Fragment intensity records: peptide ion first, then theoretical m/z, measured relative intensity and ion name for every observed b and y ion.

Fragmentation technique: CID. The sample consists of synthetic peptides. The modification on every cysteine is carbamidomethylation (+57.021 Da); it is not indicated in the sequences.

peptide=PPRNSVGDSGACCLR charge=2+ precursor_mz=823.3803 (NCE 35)
288.203	3	y2
351.214	8	b3
412.181	2	y7^2+
412.206	2	b8^2+
448.234	9	y3
465.257	7	b4
469.695	1	y8^2+
484.233	1	b10^2+
498.205	1	y9^2+
519.752	4	b11^2+
552.289	3	b5
591.255	5	y11^2+
599.767	2	b12^2+
608.264	7	y4
648.277	2	y12^2+
651.357	6	b6
679.301	5	y5
679.782	5	b13^2+
708.379	15	b7
726.328	100	y13^2+
736.323	15	y6
736.324	15	b14^2+
774.854	13	y14^2+
823.355	1	y7
823.406	1	b8
910.438	2	b9
938.382	5	y8
967.459	2	b10
995.403	12	y9
1038.496	4	b11
1094.472	7	y10
1181.504	14	y11
1198.527	1	b12
1295.547	20	y12
1358.558	1	b13
1451.648	1	y13
1471.642	7	b14

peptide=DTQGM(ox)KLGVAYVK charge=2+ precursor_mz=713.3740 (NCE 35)
217.082	1	b2
246.181	7	y2
318.689	1	y6^2+
339.150	1	b6^2+
345.140	1	b3
375.231	1	y7^2+
395.692	1	b7^2+
402.162	3	b4
409.245	13	y3
424.203	1	b8^2+
439.279	1	y8^2+
473.737	1	b9^2+
480.282	23	y4
509.255	7	b10^2+
512.797	1	y9^2+
541.307	8	y10^2+
549.197	6	b5
579.350	5	y5
605.337	15	y11^2+
636.372	32	y6
640.321	7	b12^2+
655.860	100	y12^2+
677.292	5	b6
749.456	24	y7
790.376	12	b7
847.398	2	b8
877.551	19	y8
946.466	10	b9
1017.503	22	b10
1024.586	7	y9
1081.607	22	y10
1180.567	14	b11
1209.666	2	y11
1279.635	16	b12

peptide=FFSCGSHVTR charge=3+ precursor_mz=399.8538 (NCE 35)
175.119	2	y1
188.121	1	y3^2+
256.651	1	y4^2+
276.167	1	y2
295.144	13	b2
300.167	2	y5^2+
328.677	2	y6^2+
375.235	2	y3
382.176	7	b3
408.693	2	y7^2+
412.163	1	b7^2+
452.209	100	y8^2+
512.221	1	b9^2+
512.294	1	y4
525.743	13	y9^2+
542.207	2	b4
599.228	1	b5
599.326	1	y5
656.347	1	y6
686.260	1	b6
816.378	1	y7

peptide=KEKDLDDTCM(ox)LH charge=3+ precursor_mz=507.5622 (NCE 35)
156.077	33	y1
251.137	2	b4^2+
258.145	3	b2
269.161	9	y2
288.617	11	y4^2+
307.679	8	b5^2+
339.141	19	y5^2+
365.193	58	b6^2+
386.240	5	b3
396.654	11	y6^2+
416.196	26	y3
422.706	75	b7^2+
454.168	4	y7^2+
473.230	19	b8^2+
510.710	3	y8^2+
553.245	6	b9^2+
568.223	4	y9^2+
576.227	85	y4
614.351	15	b5
626.763	11	b10^2+
632.271	23	y10^2+
677.275	85	y5
683.305	72	b11^2+
696.792	100	y11^2+
729.378	19	b6
792.302	53	y6
844.405	11	b7
907.328	10	y7
945.452	3	b8
1020.412	1	y8
1105.483	1	b9
1135.439	2	y9
1252.518	1	b10

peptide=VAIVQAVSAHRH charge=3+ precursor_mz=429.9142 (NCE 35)
156.077	1	y1
171.113	8	b2
225.122	1	y3^2+
260.641	1	y4^2+
284.197	3	b3
304.157	1	y5^2+
312.178	1	y2
353.691	1	y6^2+
383.265	1	b4
389.209	2	y7^2+
449.237	1	y3
453.239	9	y8^2+
488.782	1	b10^2+
502.773	29	y9^2+
511.324	1	b5
520.274	1	y4
559.315	100	y10^2+
566.833	1	b11^2+
582.361	1	b6
594.833	14	y11^2+
607.306	1	y5
681.429	1	b7
706.374	1	y6
768.461	1	b8
777.411	1	y7
905.470	1	y8

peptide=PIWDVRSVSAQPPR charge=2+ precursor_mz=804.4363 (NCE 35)
272.172	1	y2
369.224	8	y3
377.714	1	y7^2+
397.223	1	b3
421.230	1	y8^2+
427.730	1	b7^2+
477.264	1	b8^2+
497.283	2	y4
499.281	3	y9^2+
512.250	5	b4
548.815	100	y10^2+
556.298	1	b10^2+
568.320	3	y5
606.328	4	y11^2+
611.319	2	b5
620.328	1	b11^2+
655.352	9	y6
668.854	1	b12^2+
699.368	5	y12^2+
717.380	1	b13^2+
754.421	6	y7
755.910	3	y13^2+
767.420	5	b6
841.453	18	y8
854.452	1	b7
953.520	2	b8
997.554	1	y9
1040.552	1	b9
1096.622	2	y10
1111.589	3	b10
1211.649	4	y11
1239.648	19	b11
1336.701	1	b12
1397.728	1	y12
1433.754	1	b13
1510.812	1	y13

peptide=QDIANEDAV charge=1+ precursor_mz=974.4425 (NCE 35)
304.150	1	y3
357.177	4	b3
428.214	7	b4
433.193	1	y4
542.257	8	b5
547.236	14	y5
618.273	19	y6
671.299	16	b6
731.357	15	y7
786.326	48	b7
846.384	2	y8
857.364	100	b8

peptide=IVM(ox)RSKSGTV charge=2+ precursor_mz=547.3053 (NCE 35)
213.160	21	b2
219.134	12	y2
246.145	11	y5^2+
276.155	2	y3
360.195	16	b3
363.187	11	y4
366.215	1	b6^2+
409.731	40	b7^2+
438.242	19	b8^2+
441.229	57	y8^2+
488.766	100	b9^2+
490.763	87	y9^2+
516.296	74	b4
578.314	21	y6
603.328	11	b5
731.423	79	b6
734.416	18	y7
818.455	31	b7
875.477	16	b8
881.451	52	y8
980.519	1	y9

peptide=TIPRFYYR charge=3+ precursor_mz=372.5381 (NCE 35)
175.119	2	y1
215.139	12	b2
251.126	1	y3^2+
308.184	1	b5^2+
312.192	2	b3
324.661	1	y4^2+
338.182	1	y2
451.238	100	y6^2+
468.293	1	b4
471.248	1	b7^2+
501.246	4	y3
507.780	1	y7^2+
615.361	1	b5
648.314	1	y4

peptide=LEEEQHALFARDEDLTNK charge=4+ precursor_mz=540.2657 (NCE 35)
238.147	1	y4^2+
243.134	8	b2
261.156	1	y2
360.182	1	y6^2+
362.203	1	y3
372.177	1	b3
383.672	1	b6^2+
403.535	1	y10^3+
417.696	1	y7^2+
419.190	2	b7^2+
441.230	1	y11^3+
442.226	1	b11^3+
464.909	1	y12^3+
475.287	3	y4
480.569	1	b12^3+
495.746	1	y8^2+
501.219	1	b4
510.595	2	y13^3+
531.265	7	y9^2+
549.267	1	b9^2+
553.281	2	y14^3+
561.925	1	b14^3+
584.785	1	b10^2+
590.314	2	y5
596.295	4	y15^3+
599.620	1	b15^3+
604.799	6	y10^2+
629.278	1	b5
633.302	61	b16^3+
639.310	100	y16^3+
661.341	3	y11^2+
662.836	1	b11^2+
671.317	2	b17^3+
682.324	28	y17^3+
696.859	6	y12^2+
719.357	1	y6
720.349	1	b12^2+
765.389	2	y13^2+
766.337	1	b6
784.871	1	b13^2+
829.418	2	y14^2+
834.384	1	y7
837.374	1	b7
842.384	1	b14^2+
893.940	1	y15^2+
898.926	1	b15^2+
949.450	1	b16^2+
950.458	1	b8
958.461	1	y16^2+
990.485	1	y8
1006.471	1	b17^2+
1061.522	1	y9

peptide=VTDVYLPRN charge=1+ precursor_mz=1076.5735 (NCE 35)
316.150	1	b3
386.215	4	y3
415.219	1	b4
499.299	1	y4
578.282	2	b5
662.362	4	y5
691.366	2	b6
761.430	100	y6
788.419	1	b7
876.457	4	y7
944.520	10	b8
977.505	1	y8